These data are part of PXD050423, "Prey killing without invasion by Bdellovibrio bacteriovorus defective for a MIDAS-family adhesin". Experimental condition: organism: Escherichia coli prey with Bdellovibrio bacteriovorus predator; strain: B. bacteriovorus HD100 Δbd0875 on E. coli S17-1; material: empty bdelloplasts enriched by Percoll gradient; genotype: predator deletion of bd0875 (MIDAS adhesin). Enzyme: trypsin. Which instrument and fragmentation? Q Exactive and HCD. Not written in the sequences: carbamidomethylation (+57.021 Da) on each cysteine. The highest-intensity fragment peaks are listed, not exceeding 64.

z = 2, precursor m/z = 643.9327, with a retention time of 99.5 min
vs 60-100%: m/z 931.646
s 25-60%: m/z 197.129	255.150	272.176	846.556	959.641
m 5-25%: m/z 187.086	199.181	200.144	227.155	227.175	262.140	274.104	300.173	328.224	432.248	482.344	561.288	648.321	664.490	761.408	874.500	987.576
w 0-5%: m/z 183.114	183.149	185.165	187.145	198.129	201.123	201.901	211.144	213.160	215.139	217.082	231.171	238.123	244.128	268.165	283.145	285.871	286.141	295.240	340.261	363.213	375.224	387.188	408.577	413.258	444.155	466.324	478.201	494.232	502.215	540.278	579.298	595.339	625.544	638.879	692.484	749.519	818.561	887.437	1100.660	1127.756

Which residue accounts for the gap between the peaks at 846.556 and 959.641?
It works out to 113.085, which fits leucine or isoleucine (L/I) (residue mass 113.084).

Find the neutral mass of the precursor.
1285.851 Da, where the mass equals 2 times (m/z − 1.00728).

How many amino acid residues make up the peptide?
Number of residues: 12.

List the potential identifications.
IVIRPLPGLPVI
P(correct): 99%
Other contenders: none

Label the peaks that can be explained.
231.171,y2 +VI
328.224,y3 +P
213.160,b2 +IV
482.344,b4 +IR
692.484,b6 +PL
846.556,b8 +PG
959.641,b9 +L
185.165,a2
664.490,a6
818.561,a8
931.646,a9
268.165,int. LPG

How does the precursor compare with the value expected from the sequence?
Taking 643.9316 as the calculated m/z, the error equals +1.8 ppm.

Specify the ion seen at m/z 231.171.
What appears at m/z 231.171 is y2, namely the last 2 residues (VI), charge 1+.